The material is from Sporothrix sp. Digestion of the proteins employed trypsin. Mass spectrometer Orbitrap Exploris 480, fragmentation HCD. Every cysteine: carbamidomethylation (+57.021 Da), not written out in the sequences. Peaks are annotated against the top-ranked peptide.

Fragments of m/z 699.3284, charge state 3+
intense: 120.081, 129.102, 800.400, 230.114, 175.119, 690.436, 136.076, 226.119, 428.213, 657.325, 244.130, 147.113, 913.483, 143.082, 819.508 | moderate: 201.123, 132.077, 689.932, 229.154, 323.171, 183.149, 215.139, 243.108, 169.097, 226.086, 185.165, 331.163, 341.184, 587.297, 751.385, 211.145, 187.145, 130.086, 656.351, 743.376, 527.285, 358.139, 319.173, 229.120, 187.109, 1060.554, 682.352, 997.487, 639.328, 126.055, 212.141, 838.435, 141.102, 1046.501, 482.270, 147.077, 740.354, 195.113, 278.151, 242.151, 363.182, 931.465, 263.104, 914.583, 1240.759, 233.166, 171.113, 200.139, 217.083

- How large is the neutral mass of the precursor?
  The expression (m/z − 1.00728) × 3 evaluates to 2094.963 Da.

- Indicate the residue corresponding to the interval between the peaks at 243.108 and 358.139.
  Delta = 115.031; match: aspartate (D) (residue mass 115.027).

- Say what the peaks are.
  [(120.081, "immonium F"), (175.119, "y1"), (226.086, "b2-NH3"), (243.108, "b2"), (319.173, "y3"), (358.139, "b3"), (363.182, "y7-H2O 2+"), (639.328, "y6-NH3"), (656.351, "y6"), (743.376, "y7"), (800.400, "y8"), (913.483, "y9"), (1060.554, "y10")]

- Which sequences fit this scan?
  1. NQDFLSNGCFIGSSHLGSR [very high, 99%]

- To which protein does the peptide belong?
  Secondary metabolism biosynthetic enzyme (SEUCBS140593_010244, A0ABP0D3D0, Sporothrix eucalyptigena), residues 286 to 304; number of other genes with the same peptide: 1.

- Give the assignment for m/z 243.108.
  The ion b2 accounts for m/z 243.108: the first 2 residues (NQ), charge 1+.